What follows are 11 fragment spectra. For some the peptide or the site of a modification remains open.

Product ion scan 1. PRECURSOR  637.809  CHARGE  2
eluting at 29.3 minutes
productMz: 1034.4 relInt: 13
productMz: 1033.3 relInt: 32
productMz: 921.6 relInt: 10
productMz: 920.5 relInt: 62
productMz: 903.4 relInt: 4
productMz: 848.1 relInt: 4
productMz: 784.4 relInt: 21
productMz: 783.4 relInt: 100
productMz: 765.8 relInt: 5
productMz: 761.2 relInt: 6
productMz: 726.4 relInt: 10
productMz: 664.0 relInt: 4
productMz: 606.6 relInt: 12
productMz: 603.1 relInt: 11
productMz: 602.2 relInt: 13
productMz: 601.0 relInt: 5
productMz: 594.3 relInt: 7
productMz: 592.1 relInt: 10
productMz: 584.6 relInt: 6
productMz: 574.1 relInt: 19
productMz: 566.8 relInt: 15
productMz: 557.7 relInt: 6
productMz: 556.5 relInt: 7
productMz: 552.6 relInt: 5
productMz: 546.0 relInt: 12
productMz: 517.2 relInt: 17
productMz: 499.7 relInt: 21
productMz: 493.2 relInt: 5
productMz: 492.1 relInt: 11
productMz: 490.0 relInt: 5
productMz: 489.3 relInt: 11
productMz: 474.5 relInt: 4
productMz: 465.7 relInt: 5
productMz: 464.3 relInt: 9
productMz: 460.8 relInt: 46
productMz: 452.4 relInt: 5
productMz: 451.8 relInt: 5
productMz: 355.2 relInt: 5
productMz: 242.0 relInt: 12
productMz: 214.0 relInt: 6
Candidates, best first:
1. [+57.0215]-ALLHGNC[+57.0215]YNR (confidence 0.70)
2. something unlisted (confidence 0.30)
Assignments: 452.4 [y3]; 726.4 [y5]; 783.4 [y6]; 920.5 [y7]; 460.8 [y7^2+]; 1033.3 [y8]; 517.2 [y8^2+]; 574.1 [y9^2+]; 242.0 [b2]; 355.2 [b3]; 492.1 [b4]; 594.3 [y4-18]; 903.4 [y7-17]; 214.0 [a2]; 464.3 [a4]; 493.2 [b4 M+1]; 784.4 [y6 M+1]; 921.6 [y7 M+1]; 1034.4 [y8 M+1]

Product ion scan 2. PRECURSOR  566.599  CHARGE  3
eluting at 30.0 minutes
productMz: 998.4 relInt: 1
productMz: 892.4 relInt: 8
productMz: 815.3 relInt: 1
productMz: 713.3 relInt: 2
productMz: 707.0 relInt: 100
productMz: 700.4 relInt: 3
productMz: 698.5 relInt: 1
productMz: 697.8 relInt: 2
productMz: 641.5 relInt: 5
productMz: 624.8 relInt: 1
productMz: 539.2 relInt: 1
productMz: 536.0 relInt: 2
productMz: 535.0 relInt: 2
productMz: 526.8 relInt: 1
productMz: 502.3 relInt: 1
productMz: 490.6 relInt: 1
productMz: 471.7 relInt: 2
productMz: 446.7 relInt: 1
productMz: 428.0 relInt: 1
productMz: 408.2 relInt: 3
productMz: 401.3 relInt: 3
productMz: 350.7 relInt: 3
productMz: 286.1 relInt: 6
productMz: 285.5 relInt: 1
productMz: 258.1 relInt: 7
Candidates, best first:
1. [+57.0215]-DLPNRTEDPSDPER (confidence 0.35)
2. something unlisted (confidence 0.65)
Assignments: 401.3 [y3]; 700.4 [y6]; 350.7 [y6^2+]; 408.2 [y7^2+]; 707.0 [y12^2+]; 998.4 [b8]; 258.1 [a2]

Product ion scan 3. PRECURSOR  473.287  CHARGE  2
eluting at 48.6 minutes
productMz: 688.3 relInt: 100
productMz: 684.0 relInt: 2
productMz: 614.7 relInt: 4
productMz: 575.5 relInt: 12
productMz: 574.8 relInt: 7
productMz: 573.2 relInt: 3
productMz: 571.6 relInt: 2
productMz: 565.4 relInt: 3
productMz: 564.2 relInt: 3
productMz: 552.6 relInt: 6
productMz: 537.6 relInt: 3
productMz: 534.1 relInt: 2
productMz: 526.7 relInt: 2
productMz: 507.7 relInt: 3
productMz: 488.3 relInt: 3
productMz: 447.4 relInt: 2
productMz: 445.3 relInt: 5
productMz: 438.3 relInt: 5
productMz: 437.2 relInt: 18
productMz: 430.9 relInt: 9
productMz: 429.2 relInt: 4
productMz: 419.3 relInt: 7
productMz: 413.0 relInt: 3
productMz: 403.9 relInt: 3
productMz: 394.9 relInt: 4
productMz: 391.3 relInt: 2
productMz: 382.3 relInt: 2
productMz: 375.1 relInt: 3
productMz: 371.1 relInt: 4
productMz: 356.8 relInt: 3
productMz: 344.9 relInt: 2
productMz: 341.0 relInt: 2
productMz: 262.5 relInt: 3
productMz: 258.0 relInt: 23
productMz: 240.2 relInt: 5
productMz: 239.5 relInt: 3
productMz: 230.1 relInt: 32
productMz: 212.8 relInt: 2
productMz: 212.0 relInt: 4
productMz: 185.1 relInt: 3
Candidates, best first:
1. [+57.0215]-SIISLLDK (confidence 0.60)
2. something unlisted (confidence 0.40)
Assignments: 375.1 [y3]; 488.3 [y4]; 575.5 [y5]; 688.3 [y6]; 258.0 [b2]; 371.1 [b3]; 240.2 [b2-18]; 230.1 [a2]

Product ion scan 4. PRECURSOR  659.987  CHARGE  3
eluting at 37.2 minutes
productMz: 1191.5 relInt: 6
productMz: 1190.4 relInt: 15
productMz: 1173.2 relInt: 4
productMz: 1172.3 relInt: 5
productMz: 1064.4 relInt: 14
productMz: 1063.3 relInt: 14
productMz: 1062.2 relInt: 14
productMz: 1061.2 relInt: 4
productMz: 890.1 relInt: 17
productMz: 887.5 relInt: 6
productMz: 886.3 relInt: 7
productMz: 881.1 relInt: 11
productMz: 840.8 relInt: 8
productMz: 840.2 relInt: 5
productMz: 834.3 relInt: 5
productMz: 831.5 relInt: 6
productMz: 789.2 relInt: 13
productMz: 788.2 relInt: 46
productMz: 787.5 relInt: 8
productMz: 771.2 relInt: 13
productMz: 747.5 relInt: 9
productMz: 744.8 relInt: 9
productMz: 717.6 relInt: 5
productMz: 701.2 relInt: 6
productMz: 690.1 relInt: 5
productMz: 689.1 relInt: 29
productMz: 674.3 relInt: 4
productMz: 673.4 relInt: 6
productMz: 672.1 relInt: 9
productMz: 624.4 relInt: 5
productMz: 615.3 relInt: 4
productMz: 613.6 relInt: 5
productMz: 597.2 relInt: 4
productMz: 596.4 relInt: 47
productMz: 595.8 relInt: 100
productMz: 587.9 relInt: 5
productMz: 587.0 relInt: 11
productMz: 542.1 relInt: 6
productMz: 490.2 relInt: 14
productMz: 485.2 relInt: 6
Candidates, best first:
1. [+57.0215]-AAVDAGFVPNDM[+15.9949]QVGQTGK (confidence 0.35)
2. something unlisted (confidence 0.65)
Assignments: 1190.4 [y11]; 595.8 [y11^2+]; 747.5 [y14^2+]; 840.2 [y16^2+]; 890.1 [y17^2+]; 485.2 [b5]; 542.1 [b6]; 689.1 [b7]; 788.2 [b8]; 744.8 [b14^2+]; 881.1 [y17-18^2+]; 490.2 [y5 or y9^2+]; 690.1 [b7 M+1]; 789.2 [b8 M+1]; 1191.5 [y11 M+1]

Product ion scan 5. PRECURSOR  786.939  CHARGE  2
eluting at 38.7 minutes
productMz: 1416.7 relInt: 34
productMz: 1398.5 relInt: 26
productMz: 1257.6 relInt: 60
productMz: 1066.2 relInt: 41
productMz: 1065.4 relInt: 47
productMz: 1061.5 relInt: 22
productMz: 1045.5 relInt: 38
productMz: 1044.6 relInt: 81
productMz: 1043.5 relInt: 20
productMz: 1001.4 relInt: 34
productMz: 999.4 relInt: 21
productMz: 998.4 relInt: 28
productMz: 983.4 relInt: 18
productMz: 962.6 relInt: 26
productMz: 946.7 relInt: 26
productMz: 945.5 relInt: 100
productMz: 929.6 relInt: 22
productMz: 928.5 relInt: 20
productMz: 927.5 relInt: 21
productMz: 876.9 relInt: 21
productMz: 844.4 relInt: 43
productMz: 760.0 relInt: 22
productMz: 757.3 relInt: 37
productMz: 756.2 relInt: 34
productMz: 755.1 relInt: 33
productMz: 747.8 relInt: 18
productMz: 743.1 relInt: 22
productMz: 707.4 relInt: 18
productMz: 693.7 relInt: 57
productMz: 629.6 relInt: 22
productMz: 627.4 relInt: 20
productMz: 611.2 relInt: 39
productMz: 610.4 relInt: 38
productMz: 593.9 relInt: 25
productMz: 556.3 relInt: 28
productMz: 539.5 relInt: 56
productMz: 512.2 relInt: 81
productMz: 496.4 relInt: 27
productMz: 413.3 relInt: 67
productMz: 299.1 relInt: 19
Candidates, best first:
1. [+57.0215]-IQNVVTSFAPQRR (confidence 0.75)
2. something unlisted (confidence 0.25)
Assignments: 556.3 [y4]; 627.4 [y5]; 962.6 [y8]; 1061.5 [y9]; 299.1 [b2]; 413.3 [b3]; 512.2 [b4]; 611.2 [b5]; 1398.5 [b12]; 1043.5 [y9-18]; 929.6 [b8-17]

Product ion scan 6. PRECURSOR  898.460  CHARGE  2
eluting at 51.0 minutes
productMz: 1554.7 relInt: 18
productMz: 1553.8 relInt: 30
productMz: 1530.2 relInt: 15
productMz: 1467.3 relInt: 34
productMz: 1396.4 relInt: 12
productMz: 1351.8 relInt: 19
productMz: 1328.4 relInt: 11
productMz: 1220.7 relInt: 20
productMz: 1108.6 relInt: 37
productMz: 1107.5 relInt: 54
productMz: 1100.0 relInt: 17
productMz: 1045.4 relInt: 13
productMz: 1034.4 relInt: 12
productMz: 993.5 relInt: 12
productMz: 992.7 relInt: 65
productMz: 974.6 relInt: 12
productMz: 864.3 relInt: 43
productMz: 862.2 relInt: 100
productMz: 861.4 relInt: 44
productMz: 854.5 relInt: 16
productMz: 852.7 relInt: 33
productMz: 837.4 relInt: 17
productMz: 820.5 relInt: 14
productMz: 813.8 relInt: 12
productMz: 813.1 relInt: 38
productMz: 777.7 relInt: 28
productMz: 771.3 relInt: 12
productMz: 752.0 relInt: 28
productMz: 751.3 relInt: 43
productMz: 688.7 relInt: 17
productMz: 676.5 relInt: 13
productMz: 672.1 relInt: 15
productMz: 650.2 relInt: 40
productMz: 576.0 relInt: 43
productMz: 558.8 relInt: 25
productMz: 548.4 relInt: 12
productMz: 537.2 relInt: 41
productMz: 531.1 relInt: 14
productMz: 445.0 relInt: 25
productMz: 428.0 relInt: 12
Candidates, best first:
1. [+57.0215]-NASDMIDKLTLTFNR (confidence 0.90)
Modified residues: carbamidomethylation on the N-terminus
Calculated mass: 1794.8934 Da
Backbone bonds with an ion: 10 of 14
Assignments: 537.2 [y4]; 650.2 [y5]; 751.3 [y6]; 864.3 [y7]; 992.7 [y8]; 1107.5 [y9]; 1220.7 [y10]; 1351.8 [y11]; 676.5 [y11^2+]; 1553.8 [y13]; 777.7 [y13^2+]; 813.1 [y14^2+]; 445.0 [b4]; 576.0 [b5]; 1045.4 [b9]; 974.6 [y8-18]; 428.0 [b4-17]; 672.1 [b6-17]; 993.5 [y8 M+1]; 1108.6 [y9 M+1]; 1554.7 [y13 M+1]

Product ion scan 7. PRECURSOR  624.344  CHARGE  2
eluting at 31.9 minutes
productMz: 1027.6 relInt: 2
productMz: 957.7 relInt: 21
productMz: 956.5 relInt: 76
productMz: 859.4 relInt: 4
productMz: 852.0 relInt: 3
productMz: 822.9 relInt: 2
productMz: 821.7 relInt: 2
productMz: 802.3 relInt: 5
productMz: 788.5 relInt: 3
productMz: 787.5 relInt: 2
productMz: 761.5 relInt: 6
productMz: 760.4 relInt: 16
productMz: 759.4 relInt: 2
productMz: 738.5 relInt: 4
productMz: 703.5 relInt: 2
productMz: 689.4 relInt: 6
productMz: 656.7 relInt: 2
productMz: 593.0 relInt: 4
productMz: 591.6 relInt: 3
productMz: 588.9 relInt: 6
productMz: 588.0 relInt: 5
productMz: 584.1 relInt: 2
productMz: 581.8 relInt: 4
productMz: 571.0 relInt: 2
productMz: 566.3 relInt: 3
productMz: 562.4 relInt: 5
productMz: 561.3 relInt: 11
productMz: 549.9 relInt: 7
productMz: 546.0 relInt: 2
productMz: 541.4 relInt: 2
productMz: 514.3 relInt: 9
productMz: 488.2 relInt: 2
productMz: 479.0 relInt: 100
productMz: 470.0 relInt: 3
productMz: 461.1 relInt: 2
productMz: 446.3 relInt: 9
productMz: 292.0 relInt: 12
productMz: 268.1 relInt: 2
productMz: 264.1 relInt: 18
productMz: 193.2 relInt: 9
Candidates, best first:
1. [+57.0215]-YAPVAKDLASR (confidence 0.85)
2. something unlisted (confidence 0.15)
Modified residues: carbamidomethylation on the N-terminus
Calculated mass: 1246.6670 Da
Backbone bonds with an ion: 7 of 10
Assignments: 446.3 [y4]; 561.3 [y5]; 689.4 [y6]; 760.4 [y7]; 859.4 [y8]; 956.5 [y9]; 479.0 [y9^2+]; 1027.6 [y10]; 514.3 [y10^2+]; 292.0 [b2]; 488.2 [b4]; 802.3 [b7]; 193.2 [a1]; 264.1 [a2]; 761.5 [y7 M+1]; 957.7 [y9 M+1]

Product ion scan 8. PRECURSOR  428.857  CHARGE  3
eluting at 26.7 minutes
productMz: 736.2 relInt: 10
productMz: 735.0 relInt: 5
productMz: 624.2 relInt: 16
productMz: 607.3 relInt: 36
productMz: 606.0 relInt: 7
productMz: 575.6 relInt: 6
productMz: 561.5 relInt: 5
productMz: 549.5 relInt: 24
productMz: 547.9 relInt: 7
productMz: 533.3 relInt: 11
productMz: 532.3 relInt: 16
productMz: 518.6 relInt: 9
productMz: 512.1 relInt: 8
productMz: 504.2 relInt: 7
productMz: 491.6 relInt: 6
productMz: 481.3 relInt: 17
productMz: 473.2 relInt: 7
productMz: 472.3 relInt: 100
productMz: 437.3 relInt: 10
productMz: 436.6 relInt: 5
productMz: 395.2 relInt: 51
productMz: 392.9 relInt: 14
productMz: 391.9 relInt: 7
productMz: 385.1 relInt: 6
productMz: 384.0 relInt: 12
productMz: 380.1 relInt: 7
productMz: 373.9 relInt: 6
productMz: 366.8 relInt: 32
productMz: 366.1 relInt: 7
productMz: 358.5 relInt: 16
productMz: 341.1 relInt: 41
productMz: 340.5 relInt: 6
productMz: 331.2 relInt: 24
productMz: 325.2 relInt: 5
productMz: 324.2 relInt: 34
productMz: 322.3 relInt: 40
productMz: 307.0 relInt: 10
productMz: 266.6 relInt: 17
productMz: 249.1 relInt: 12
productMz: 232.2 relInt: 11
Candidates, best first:
1. WHQGN[+0.9840]EHYGR (confidence 0.80)
2. WHQ[+0.9840]GNEHYGR (confidence 0.20)
Assignments (best match): 232.2 [y2]; 395.2 [y3]; 532.3 [y4]; 266.6 [y4^2+]; 331.2 [y5^2+]; 481.3 [y8^2+]; 366.8 [y9^3+]; 324.2 [b2]; 624.2 [b5]; 322.3 [y5-18^2+]; 472.3 [y8-18^2+]; 736.2 [b6-17]

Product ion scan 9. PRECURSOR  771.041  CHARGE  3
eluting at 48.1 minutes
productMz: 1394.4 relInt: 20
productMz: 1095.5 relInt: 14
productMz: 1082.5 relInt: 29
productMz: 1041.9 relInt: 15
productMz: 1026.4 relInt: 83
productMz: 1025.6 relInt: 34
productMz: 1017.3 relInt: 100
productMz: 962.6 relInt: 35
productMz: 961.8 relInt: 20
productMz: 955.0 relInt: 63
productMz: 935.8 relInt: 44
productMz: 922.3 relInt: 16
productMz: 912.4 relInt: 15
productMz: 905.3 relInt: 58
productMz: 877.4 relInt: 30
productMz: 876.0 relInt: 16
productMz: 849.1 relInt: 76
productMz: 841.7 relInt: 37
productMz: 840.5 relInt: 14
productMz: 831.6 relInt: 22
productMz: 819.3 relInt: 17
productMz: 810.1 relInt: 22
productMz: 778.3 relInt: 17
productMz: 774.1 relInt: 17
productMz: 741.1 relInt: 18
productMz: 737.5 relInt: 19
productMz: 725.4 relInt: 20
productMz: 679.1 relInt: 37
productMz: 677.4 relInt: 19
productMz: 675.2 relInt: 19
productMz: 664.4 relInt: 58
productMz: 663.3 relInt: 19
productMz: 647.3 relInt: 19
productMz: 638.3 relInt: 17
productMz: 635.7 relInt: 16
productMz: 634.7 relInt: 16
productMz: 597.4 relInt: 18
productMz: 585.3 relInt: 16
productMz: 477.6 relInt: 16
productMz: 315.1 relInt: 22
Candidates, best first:
1. FLQLLC[+57.0215]E[+57.0215]GHNSDFQNYLR (confidence 0.35)
2. FLQLLC[+57.0215]EGH[+57.0215]NSDFQNYLR (confidence 0.35)
3. something unlisted (confidence 0.30)
Assignments (best match): 840.5 [y6]; 647.3 [y10^2+]; 849.1 [y13^2+]; 905.3 [y14^2+]; 1026.4 [y16^2+]; 1082.5 [y17^2+]; 679.1 [b11^2+]; 810.1 [b13^2+]; 638.3 [y10-18^2+]; 597.4 [b5-18]; 635.7 [b10^2+ or y15-18^3+]; 961.8 [y15^2+ or b7]

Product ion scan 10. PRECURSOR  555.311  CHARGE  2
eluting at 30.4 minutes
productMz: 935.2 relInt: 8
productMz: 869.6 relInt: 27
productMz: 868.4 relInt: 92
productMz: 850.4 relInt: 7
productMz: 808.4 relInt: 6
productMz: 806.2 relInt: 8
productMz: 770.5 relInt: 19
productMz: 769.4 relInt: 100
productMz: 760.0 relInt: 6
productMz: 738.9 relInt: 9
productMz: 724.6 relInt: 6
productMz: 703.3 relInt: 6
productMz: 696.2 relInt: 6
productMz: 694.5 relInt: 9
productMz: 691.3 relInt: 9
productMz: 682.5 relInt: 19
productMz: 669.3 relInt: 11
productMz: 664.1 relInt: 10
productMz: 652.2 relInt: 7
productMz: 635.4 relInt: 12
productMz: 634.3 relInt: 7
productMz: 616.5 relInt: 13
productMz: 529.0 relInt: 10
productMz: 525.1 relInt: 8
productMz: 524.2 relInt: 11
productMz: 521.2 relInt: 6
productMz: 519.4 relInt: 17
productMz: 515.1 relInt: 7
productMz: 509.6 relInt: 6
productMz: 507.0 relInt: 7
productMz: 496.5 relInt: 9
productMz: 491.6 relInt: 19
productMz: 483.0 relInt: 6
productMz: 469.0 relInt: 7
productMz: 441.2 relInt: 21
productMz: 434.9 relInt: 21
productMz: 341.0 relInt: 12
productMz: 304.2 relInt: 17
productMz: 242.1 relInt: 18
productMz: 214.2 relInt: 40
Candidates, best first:
1. [+57.0215]-ALVSQLHER (confidence 0.60)
2. something unlisted (confidence 0.40)
Assignments: 304.2 [y2]; 441.2 [y3]; 682.5 [y5]; 769.4 [y6]; 868.4 [y7]; 434.9 [y7^2+]; 491.6 [y8^2+]; 242.1 [b2]; 341.0 [b3]; 669.3 [b6]; 935.2 [b8]; 850.4 [y7-18]; 652.2 [b6-17]; 214.2 [a2]; 770.5 [y6 M+1]

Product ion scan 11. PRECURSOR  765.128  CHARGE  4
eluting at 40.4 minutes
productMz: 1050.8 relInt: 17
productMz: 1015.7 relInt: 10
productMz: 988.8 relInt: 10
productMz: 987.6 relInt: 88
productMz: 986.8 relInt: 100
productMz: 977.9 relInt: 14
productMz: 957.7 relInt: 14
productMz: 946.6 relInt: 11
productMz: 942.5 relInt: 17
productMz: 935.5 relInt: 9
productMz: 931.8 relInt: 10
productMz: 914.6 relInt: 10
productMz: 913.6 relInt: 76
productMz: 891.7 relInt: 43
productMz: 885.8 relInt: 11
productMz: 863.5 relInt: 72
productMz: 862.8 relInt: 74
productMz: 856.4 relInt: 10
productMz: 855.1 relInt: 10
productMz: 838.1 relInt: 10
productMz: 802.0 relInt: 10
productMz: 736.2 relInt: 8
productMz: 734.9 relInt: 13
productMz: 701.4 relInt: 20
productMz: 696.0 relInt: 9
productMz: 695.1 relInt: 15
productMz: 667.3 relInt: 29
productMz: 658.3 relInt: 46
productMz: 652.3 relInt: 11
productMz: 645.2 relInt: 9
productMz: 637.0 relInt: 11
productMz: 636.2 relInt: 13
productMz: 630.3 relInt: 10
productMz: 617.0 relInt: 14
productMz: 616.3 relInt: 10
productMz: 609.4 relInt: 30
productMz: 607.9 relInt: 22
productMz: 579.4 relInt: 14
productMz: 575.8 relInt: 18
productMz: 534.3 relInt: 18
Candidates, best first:
1. [+57.0215]-KYESAYGTQFTPC[+57.0215]QLLLDHANNSSKK (confidence 0.30)
2. something unlisted (confidence 0.70)
Assignments: 885.8 [y8]; 862.8 [y15^2+]; 913.6 [y16^2+]; 856.4 [b7]; 957.7 [b8]; 617.0 [b10^2+]

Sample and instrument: The sample comes from Mus musculus. The sample: material: heart ventricle lysate. The peptides come from proteins digested with trypsin. Precursors were fragmented using CID; instrument: LTQ Orbitrap Discovery. Expect fragment mass errors of up to 0.5 m/z.